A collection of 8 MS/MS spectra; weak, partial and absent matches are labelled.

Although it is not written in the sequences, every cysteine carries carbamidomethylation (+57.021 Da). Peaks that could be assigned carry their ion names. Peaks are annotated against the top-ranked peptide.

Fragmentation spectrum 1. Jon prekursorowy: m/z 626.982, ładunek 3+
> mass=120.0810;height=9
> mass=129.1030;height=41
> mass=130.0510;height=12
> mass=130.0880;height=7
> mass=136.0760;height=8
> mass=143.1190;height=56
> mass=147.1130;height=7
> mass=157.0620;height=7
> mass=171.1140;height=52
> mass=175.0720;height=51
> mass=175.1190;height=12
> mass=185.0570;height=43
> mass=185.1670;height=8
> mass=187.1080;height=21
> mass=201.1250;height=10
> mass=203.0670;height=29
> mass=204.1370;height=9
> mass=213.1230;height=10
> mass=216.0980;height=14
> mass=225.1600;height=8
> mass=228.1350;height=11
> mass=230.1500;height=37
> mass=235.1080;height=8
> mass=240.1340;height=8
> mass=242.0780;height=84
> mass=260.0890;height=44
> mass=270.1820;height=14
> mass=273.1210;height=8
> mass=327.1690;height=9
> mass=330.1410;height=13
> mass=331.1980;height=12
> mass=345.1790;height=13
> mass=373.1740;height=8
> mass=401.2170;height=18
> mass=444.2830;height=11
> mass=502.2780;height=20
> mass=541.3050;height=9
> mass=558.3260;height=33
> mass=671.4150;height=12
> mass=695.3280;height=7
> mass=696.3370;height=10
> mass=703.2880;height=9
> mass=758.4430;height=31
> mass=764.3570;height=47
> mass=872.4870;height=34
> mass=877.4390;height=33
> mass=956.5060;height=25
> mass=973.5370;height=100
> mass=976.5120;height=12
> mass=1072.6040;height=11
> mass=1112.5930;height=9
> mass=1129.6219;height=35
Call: unassigned

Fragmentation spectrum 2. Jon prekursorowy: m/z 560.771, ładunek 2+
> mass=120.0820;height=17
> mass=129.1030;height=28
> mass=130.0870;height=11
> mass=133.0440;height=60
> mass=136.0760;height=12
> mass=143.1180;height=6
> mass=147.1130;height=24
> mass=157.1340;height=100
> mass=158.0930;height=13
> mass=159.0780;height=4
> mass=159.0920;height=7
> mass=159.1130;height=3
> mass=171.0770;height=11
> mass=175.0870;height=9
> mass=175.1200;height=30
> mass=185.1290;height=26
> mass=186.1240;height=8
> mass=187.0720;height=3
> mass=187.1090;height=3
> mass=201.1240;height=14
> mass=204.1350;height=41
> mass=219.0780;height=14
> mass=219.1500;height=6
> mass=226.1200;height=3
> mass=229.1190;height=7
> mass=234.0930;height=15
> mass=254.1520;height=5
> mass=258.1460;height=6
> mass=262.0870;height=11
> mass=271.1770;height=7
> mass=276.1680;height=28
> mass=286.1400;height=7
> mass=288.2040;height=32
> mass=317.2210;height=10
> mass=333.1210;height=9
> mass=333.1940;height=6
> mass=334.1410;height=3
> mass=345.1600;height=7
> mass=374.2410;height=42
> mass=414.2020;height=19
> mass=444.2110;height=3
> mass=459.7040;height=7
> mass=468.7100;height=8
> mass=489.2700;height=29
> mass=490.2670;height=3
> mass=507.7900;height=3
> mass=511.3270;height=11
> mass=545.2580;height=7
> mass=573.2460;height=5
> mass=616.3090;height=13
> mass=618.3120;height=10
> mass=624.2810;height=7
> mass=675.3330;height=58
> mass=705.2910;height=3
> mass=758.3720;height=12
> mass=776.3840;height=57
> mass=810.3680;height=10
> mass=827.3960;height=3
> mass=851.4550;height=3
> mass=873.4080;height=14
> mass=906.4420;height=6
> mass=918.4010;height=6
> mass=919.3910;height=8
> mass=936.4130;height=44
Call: no reliable match

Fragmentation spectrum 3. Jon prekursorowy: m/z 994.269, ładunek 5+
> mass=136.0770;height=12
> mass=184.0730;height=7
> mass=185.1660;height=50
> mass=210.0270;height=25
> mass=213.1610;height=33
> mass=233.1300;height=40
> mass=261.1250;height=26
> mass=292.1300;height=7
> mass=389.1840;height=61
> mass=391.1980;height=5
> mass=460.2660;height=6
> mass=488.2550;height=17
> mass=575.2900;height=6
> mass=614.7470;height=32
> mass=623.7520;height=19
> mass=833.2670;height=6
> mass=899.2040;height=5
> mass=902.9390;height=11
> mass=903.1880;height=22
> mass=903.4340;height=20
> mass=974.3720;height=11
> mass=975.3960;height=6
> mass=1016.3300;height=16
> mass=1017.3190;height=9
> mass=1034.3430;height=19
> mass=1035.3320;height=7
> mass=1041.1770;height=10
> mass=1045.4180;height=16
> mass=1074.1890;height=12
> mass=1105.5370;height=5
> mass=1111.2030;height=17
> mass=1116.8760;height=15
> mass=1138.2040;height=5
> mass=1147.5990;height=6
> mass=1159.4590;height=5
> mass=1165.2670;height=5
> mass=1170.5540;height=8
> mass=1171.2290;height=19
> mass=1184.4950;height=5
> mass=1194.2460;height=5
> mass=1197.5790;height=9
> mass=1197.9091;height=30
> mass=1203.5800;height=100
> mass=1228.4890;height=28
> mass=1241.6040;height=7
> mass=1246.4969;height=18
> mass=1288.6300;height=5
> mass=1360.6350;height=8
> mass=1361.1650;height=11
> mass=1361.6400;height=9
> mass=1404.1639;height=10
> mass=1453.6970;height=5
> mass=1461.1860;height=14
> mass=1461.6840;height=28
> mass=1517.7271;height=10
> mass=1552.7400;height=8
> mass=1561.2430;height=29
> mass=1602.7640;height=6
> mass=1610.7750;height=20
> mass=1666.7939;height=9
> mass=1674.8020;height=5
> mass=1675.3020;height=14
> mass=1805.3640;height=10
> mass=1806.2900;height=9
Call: no peptide assigned

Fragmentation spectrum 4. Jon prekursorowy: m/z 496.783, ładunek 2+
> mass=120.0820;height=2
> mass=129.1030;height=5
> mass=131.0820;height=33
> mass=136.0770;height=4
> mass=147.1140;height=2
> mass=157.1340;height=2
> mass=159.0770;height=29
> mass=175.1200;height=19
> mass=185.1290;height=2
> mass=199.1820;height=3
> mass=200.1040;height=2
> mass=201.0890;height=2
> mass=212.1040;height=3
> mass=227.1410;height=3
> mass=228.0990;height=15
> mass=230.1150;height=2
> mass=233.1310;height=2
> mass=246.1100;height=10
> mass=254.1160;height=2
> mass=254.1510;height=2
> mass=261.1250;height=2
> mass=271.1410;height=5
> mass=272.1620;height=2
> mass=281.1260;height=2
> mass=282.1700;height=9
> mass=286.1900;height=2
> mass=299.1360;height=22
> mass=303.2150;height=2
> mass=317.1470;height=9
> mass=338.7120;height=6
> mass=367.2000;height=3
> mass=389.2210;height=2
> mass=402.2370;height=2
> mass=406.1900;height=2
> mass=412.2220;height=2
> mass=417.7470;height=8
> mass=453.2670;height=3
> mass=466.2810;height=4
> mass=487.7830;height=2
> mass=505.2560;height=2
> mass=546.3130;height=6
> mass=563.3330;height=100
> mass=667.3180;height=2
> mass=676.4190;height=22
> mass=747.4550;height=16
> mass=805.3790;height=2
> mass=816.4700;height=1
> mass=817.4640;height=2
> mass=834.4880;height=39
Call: none found

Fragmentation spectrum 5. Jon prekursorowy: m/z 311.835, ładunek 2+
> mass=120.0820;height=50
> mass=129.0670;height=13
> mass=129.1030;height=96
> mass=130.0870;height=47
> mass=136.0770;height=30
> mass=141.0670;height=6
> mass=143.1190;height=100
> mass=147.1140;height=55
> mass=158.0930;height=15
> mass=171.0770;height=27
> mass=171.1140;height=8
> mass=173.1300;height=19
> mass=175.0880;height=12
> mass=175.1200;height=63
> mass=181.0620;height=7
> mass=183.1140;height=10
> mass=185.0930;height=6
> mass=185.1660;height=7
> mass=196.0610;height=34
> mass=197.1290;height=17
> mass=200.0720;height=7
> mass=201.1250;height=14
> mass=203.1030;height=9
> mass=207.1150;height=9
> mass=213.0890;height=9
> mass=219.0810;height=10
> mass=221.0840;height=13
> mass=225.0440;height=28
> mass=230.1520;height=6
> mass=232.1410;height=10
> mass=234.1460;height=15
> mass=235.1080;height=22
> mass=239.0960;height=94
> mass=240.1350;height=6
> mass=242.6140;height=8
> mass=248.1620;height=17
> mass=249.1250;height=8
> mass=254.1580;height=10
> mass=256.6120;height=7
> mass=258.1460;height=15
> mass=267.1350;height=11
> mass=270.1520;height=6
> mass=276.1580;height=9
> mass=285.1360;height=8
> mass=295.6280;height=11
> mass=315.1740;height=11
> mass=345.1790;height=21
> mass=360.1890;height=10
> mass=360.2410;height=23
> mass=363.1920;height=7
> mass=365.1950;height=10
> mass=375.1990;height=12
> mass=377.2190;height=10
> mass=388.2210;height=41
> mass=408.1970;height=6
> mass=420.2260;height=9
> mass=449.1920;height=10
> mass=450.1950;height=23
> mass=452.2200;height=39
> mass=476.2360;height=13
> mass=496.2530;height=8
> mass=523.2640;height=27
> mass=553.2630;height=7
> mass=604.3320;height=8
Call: unknown

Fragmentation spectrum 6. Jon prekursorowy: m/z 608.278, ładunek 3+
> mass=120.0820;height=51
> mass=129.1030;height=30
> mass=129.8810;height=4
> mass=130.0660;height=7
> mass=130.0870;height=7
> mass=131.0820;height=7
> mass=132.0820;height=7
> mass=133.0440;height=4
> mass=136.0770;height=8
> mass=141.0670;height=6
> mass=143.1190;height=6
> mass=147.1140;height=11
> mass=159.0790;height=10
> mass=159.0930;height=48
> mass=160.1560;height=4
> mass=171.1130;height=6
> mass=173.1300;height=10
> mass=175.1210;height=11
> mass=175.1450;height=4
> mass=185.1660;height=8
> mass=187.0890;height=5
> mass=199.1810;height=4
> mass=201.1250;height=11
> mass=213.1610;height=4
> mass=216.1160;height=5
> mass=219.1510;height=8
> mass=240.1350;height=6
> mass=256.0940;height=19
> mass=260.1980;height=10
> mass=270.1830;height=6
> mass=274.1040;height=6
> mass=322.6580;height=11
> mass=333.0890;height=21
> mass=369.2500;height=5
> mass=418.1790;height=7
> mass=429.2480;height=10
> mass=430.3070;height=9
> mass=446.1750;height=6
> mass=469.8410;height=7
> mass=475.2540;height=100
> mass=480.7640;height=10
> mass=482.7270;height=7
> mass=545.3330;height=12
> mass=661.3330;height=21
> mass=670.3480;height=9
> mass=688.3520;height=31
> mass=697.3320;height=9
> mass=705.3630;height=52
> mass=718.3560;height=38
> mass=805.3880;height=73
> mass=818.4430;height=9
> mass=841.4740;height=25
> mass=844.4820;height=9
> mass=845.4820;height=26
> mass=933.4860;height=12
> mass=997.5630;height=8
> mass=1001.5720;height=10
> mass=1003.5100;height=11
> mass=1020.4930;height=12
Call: unassigned

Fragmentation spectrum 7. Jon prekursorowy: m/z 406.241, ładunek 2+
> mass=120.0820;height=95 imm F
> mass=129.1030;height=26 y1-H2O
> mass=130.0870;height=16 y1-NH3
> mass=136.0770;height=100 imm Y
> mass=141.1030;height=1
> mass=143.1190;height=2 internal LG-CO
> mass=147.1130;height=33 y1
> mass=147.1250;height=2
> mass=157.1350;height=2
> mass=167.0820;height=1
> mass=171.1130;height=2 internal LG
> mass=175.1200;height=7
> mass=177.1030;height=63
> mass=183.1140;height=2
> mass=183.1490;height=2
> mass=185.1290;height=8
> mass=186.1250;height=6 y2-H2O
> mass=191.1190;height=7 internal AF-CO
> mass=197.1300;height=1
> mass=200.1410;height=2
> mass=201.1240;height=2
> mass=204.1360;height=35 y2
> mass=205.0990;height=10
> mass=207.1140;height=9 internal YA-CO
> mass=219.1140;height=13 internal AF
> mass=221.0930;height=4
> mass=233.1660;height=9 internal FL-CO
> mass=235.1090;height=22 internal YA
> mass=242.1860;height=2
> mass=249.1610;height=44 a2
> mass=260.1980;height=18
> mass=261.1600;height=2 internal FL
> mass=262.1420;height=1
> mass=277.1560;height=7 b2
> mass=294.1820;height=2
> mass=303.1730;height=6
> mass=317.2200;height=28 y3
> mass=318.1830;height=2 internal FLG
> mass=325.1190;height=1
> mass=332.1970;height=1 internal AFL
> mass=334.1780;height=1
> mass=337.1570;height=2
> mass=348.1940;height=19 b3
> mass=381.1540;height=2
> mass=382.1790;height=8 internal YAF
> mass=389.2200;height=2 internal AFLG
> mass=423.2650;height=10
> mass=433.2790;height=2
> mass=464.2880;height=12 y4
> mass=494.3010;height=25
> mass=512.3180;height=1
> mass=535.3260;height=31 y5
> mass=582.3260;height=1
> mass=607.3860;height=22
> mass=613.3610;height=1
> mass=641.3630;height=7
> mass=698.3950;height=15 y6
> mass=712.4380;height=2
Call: LYAFLGK (confidence 90%)
Cleavages seen: 6 of 6

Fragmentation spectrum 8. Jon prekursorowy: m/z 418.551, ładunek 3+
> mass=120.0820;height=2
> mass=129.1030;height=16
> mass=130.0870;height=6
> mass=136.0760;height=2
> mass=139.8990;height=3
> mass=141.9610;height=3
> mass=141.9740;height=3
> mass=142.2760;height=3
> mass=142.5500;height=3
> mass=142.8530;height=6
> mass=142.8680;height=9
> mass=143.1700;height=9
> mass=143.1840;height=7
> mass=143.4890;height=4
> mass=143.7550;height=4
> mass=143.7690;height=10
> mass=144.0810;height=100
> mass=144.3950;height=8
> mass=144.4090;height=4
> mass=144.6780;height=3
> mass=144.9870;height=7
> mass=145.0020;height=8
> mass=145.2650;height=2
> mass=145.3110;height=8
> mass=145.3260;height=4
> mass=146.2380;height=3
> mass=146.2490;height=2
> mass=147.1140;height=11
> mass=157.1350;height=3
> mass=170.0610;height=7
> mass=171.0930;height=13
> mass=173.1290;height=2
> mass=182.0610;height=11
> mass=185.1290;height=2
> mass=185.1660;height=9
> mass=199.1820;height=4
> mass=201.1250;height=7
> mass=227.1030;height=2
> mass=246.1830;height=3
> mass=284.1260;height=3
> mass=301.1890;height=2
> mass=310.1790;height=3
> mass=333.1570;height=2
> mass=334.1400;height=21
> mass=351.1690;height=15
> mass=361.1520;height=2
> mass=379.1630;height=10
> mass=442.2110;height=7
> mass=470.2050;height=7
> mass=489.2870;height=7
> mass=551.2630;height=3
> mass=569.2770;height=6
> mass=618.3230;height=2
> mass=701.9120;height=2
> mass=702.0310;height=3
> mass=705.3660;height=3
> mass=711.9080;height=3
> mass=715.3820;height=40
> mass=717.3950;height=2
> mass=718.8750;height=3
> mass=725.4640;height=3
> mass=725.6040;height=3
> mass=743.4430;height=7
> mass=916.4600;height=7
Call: unassigned

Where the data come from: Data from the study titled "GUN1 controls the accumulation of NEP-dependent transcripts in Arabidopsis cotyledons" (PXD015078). The sample was sourced from Arabidopsis thaliana. Digestion protease: trypsin. The data come from Q Exactive.